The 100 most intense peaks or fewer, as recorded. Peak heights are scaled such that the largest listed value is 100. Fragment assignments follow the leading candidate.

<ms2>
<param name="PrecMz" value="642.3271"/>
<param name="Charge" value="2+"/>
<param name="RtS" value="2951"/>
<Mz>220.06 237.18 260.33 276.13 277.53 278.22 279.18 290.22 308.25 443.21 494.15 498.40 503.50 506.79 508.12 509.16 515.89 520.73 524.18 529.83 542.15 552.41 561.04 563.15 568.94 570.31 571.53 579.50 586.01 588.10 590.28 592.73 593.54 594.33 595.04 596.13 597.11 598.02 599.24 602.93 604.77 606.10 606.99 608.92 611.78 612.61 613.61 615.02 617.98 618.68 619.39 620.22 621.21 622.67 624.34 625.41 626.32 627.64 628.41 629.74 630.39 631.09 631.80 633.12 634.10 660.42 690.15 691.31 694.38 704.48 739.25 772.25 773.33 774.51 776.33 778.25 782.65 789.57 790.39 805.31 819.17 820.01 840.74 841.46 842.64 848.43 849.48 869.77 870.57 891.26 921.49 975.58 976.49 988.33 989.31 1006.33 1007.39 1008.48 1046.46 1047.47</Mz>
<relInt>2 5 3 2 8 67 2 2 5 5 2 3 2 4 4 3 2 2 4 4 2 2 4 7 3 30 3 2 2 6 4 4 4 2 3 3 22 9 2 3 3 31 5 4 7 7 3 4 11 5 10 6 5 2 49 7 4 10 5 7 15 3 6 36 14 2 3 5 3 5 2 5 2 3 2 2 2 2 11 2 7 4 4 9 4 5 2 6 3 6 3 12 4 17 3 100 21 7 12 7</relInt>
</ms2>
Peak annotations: 278.22 y2 +PR(+6.02), 694.38 y6, 841.46 y7 +F, 443.21 b4, 590.28 b5 +F, 691.31 b6 +T, 790.39 b7 +V, 1006.33 b9 +TD, 988.33 y8 or b9-H2O, 633.12 prec-H2O 2+, 842.64 y7 iso1, 1007.39 b9 iso1
Putative peptide: ASHFFTVTDPR(+6.02)
Confidence in the match: firm, 99%
Mods: a heavy SILAC label on R11 | Backbone bonds with an ion: 5 of 10 | Protein's organism: Mus musculus | Neutral mass: 1282.640 Da | Order not fixed by the main ion series: A1-F4, T8-D9, P10-R11

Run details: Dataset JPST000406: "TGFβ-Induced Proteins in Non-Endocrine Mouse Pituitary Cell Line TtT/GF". Source species: Mus musculus. Sample conditions: strain: TtT/GF; material: cultured cells; silac mix: vehicle (light) and TGFβ (heavy); fraction: fraction 15. Protease for the digest: trypsin. Instrument used: LTQ Orbitrap. Expect fragment mass errors of up to 0.5 m/z.